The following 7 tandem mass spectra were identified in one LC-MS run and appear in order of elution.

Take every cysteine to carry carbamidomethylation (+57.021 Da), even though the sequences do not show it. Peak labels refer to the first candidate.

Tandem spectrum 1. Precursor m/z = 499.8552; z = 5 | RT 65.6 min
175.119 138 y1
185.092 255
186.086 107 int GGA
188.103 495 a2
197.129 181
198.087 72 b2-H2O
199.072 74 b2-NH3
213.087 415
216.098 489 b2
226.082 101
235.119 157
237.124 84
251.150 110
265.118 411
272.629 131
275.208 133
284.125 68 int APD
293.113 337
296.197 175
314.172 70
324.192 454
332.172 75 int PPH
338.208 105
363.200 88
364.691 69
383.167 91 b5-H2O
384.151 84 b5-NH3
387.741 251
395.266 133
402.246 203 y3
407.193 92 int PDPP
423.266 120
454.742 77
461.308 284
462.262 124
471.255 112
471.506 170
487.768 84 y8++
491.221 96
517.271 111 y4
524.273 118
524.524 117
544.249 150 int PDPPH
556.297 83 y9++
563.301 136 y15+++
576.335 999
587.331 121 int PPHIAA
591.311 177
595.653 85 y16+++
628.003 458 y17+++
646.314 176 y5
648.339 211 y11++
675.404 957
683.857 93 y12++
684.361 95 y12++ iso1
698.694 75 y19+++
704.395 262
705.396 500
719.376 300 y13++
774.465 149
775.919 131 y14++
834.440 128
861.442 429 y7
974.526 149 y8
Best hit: NTGGAPDPPHIAAPSHLSKEDVQR via the M+1 peak
Estimated confidence: confident, 99%
Also possible: none found

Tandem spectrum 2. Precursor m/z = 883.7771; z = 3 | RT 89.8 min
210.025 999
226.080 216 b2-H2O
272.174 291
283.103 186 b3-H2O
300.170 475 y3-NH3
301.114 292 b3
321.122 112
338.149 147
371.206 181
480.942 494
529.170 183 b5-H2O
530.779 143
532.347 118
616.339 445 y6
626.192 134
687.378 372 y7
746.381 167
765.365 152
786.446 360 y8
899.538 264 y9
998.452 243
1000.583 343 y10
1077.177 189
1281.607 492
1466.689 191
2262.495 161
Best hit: ENGMDASVEDRPPLHTLVAPTTAAR via the M+1 peak
Estimated confidence: fairly confident, 90%
Also possible: none found

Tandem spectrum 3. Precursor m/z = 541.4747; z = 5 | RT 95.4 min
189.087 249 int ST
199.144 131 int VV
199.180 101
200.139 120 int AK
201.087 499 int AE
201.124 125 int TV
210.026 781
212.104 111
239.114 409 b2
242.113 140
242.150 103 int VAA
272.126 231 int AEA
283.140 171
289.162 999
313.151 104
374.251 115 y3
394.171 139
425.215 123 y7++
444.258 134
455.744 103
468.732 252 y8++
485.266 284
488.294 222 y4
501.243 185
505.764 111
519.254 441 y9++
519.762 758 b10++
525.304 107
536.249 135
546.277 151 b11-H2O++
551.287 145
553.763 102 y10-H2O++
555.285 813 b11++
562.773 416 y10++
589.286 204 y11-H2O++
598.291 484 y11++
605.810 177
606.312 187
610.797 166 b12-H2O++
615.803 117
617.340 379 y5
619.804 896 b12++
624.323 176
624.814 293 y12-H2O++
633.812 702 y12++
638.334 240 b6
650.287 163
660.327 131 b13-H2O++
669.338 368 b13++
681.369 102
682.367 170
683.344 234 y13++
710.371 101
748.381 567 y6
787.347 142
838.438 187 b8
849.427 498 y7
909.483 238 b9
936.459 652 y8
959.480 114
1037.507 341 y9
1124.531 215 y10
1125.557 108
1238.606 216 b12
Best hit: THAKAETVAEAEVVAASTSTMENAKR via the M+1 peak
Estimated confidence: confident, 99%
Also possible: none found

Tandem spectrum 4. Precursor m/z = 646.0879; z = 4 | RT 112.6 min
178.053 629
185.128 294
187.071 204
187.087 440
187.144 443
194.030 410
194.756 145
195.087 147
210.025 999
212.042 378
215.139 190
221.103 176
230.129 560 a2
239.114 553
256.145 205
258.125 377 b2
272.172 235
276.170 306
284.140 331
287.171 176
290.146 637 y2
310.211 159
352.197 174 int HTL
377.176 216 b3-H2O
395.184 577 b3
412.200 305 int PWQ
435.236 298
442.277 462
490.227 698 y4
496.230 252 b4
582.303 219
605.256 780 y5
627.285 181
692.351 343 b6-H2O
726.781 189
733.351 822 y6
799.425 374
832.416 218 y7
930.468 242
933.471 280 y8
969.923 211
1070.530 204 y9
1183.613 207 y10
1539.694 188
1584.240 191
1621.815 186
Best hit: AWHTLTFKPWQLHTVKDAEDR via the M+2 peak
Estimated confidence: confident, 99%
Also possible: none found

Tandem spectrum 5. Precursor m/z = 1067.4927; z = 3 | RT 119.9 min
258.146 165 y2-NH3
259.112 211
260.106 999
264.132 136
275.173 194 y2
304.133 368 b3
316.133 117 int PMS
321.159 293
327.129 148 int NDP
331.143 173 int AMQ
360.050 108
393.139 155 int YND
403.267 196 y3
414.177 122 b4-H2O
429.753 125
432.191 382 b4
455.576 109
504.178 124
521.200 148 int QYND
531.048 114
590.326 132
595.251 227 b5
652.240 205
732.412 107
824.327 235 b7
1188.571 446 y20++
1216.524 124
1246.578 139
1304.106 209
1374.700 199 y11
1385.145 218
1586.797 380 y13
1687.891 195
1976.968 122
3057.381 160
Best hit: TAMQYNDPMSLMETPDEELSREEVKQK via the M+1 peak
Estimated confidence: fairly confident, 90%
Also possible: none found

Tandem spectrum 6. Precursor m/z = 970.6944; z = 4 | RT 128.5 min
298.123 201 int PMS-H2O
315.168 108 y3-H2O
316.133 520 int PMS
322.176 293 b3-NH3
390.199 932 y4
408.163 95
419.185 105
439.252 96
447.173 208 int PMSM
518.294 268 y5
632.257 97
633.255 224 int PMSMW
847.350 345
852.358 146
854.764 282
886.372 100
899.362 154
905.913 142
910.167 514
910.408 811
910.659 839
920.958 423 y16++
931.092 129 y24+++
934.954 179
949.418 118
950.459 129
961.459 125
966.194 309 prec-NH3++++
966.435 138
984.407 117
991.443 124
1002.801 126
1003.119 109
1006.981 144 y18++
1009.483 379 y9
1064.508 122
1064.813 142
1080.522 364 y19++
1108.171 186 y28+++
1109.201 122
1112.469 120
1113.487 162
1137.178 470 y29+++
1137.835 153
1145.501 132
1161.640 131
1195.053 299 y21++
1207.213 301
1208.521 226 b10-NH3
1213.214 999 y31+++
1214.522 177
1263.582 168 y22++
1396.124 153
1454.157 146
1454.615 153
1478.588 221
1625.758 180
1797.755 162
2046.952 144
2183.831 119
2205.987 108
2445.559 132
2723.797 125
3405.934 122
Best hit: QIPMSMWVDHQHNDFGDVTFNRVDLCSMKGEGK via the M+1 peak
Estimated confidence: fairly confident, 90%
Also possible: none found

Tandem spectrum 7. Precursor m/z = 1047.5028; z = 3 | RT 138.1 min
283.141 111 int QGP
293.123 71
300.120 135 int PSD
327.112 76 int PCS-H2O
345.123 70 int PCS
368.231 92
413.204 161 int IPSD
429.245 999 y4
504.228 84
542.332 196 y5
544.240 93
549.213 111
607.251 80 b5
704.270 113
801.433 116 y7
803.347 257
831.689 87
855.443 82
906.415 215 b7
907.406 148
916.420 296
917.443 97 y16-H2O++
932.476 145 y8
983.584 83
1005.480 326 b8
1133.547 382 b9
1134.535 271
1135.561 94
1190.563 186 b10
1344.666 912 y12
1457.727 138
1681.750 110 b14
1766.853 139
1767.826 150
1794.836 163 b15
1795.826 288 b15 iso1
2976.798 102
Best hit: YDGDRWLVQGPCSFIPSDLMCVIPNAK via the M+2 peak
Estimated confidence: fairly confident, 90%
Also possible: none found

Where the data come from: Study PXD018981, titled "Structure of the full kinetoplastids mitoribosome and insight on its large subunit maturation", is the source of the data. The study's record names Leishmania tarentolae and Trypanosoma cruzi cruzi. Cryo-EM study of mitoribosomes purified from the kinetoplastid parasites Leishmania tarentolae and Trypanosoma cruzi. Proteomics of the purified mitoribosome samples identifies their protein composition. The two species are analysed separately, without a treatment comparison. enzyme=trypsin. Spectra from Q Exactive, fragmentation method HCD.